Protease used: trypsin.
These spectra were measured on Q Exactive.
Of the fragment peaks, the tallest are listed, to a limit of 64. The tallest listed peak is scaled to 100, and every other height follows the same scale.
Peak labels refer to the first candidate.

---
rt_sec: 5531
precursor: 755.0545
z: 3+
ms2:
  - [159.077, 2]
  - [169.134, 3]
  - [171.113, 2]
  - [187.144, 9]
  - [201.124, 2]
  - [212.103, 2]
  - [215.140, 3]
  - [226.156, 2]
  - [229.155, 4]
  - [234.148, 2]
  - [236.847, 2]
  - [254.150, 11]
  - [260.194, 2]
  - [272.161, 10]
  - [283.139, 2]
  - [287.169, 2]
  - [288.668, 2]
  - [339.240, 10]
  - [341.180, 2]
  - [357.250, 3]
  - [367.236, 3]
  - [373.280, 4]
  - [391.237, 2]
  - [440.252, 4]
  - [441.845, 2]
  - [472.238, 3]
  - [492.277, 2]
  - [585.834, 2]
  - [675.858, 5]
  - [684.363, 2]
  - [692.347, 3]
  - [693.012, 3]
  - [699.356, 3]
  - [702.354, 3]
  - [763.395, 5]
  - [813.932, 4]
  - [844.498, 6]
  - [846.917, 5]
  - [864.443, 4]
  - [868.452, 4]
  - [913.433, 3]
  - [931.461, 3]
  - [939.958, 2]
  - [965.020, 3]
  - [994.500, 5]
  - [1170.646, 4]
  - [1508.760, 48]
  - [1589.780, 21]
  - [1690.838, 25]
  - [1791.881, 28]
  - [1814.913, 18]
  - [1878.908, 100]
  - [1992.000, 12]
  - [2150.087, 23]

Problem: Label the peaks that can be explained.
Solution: 260.194 y2 +IK | 373.280 y3 +L | 187.144 y3^2+ | 844.498 y7 | 702.354 y12^2+ | 1589.780 y14 +GE | 1690.838 y15 +T | 1791.881 y16 +T | 1878.908 y17 +S | 939.958 y17^2+ | 1992.000 y18 +I | 2150.087 y20 +GT | 171.113 b2 +IG | 272.161 b3 +T | 1814.913 y17-CH4SO | 931.461 y17-NH3^2+ | 254.150 b3-H2O | 367.236 b4-H2O | 159.077 internal GT | 201.124 internal IS | 215.140 internal TI

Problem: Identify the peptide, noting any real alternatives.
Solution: IGTISTTGEM[Oxidation]SPLDAREDLIK (prob. 0.99)